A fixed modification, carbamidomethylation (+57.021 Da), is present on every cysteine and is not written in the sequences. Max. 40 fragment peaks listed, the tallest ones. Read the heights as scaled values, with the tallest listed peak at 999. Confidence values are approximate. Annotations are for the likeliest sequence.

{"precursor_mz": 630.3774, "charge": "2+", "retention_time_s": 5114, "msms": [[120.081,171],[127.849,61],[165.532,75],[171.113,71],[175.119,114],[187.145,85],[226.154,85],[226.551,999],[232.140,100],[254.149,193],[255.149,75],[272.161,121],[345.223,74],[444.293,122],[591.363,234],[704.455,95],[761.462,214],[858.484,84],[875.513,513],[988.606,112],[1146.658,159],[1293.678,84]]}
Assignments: 175.119 is y1+ +R | 232.140 is y2+ +G | 345.223 is y3+ +L | 444.293 is y4+ +V | 591.363 is y5+ +F | 704.455 is y6+ +L | 761.462 is y7+ +G | 875.513 is y8+ +N | 988.606 is y9+ +L | 1146.658 is y11+ +GT | 171.113 is b2+ +IG | 272.161 is b3+ +T | 858.484 is y8-NH3+ | 254.149 is b3-H2O+ | 120.081 is imm F
Candidate sequences:
#1 IGTLNGLFVLGR - 99%
Chemical formula: C58H98N16O15 | Monoisotopic mass: 1258.7398 Da | Mass error: +0.4 ppm | Order not shown by the fragments: none

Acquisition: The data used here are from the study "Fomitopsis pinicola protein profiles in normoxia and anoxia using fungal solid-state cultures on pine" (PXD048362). The biological material was derived from Fomitopsis pinicola. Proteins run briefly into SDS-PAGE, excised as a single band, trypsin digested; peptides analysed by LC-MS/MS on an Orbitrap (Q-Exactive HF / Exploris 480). Enzymatic digestion was performed using trypsin. Tandem mass spectra were obtained on Orbitrap Exploris 480.